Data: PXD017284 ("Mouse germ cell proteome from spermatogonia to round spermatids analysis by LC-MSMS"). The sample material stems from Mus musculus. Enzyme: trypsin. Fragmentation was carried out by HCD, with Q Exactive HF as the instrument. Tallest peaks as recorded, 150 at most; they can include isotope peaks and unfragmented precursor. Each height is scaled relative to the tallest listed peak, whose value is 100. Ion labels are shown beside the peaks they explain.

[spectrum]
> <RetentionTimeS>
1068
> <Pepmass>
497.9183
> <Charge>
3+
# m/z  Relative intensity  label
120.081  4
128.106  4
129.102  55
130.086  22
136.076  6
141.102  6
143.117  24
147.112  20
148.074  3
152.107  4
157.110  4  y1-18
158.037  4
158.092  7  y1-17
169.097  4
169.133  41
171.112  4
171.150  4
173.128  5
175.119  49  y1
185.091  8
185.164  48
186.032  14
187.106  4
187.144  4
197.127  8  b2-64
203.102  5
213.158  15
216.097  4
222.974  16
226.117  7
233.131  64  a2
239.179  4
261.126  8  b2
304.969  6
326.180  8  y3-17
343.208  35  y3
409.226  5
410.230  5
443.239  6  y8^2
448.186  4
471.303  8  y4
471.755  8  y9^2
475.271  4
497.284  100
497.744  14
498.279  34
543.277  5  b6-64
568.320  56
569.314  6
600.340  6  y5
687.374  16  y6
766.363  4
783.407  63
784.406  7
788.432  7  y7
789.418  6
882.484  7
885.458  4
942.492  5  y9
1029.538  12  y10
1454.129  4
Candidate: M[+15.9949]ITTSGPTSEKPAR - near certain
Molecular formula: C61H106N18O23S | Theoretical neutral mass: 1490.7399 Da | Intensity explained: 28% | Bonds covered: 10 of 13 | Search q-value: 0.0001 | Species: Mus musculus | Residues the ladder does not order: M1-I2, P12-A13